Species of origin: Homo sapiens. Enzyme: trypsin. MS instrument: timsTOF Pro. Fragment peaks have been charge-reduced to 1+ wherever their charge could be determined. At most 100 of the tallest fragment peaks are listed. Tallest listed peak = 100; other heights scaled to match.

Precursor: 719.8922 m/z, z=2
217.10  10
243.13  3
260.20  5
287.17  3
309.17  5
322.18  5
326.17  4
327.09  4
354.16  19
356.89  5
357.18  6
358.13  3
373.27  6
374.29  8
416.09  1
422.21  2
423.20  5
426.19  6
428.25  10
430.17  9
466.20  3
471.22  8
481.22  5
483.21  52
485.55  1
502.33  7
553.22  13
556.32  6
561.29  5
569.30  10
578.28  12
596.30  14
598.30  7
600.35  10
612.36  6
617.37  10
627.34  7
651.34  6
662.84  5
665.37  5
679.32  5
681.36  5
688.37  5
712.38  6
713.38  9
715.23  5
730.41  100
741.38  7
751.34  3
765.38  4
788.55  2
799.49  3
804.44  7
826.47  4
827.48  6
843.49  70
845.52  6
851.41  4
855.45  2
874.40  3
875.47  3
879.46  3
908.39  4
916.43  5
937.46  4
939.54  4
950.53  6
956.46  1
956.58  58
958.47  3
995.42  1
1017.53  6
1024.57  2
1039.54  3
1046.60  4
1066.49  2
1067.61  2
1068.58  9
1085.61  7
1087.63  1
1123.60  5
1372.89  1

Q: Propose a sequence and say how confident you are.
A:
1) (-17.03)-QELELLNNELLK, 0.99

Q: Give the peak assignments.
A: int(EL) at 243.13; y2 at 260.20; a3 at 326.17; b3 at 354.16; int(NEL) at 357.18; int(LNNE) at 471.22; b4 at 483.21; y4 at 502.33; b5-H2O at 578.28; b5 at 596.30; y6-NH3 at 713.38; y6 at 730.41; y7-NH3 at 826.47; y7 at 843.49; b8 at 937.46; y8-NH3 at 939.54; y8 at 956.58; b9 at 1066.49; y9-H2O at 1067.61; y9-NH3 at 1068.58; y9 at 1085.61